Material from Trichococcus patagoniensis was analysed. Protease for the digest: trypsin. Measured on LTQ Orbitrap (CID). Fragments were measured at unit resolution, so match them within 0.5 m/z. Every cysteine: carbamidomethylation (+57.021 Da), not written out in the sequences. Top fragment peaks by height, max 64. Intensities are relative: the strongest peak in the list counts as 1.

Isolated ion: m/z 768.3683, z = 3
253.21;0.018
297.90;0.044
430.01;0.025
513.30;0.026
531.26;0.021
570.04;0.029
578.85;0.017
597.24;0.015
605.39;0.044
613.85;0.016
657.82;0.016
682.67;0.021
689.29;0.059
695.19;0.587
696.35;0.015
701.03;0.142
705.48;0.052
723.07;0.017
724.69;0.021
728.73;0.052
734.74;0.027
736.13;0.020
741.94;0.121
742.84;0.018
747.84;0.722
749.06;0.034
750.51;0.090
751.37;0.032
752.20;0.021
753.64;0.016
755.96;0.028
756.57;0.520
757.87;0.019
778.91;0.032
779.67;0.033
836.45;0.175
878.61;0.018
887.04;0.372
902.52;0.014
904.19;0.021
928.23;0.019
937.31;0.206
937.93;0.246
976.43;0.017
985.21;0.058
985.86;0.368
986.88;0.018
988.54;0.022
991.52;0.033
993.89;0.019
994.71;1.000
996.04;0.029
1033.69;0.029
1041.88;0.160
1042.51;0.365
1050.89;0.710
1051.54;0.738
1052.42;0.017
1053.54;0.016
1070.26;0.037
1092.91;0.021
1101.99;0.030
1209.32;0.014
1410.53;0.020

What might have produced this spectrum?
TTLNTTDFAEAFSHGVETAYK [0.99]

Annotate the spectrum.
991.52 = y9; 570.04 = y10^2; 605.39 = y11^2; 705.48 = y13^2; 778.91 = y14^2; 836.45 = y15^2; 887.04 = y16^2; 937.93 = y17^2; 994.71 = y18^2; 1050.89 = y19^2; 734.74 = y20^3; 531.26 = b5; 750.51 = y7-17; 1041.88 = y19-18^2; 513.30 = b5-18; 988.54 = b19-18^2; 751.37 = y7-17 13C

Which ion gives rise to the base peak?
At m/z 994.71: y18^2, corresponding to the last 18 residues (NTTDFAEAFSHGVETAYK), charge 2+.

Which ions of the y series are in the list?
y9, y10, y11, y13, y14, y15, y16, y17, y18, y19 and y20.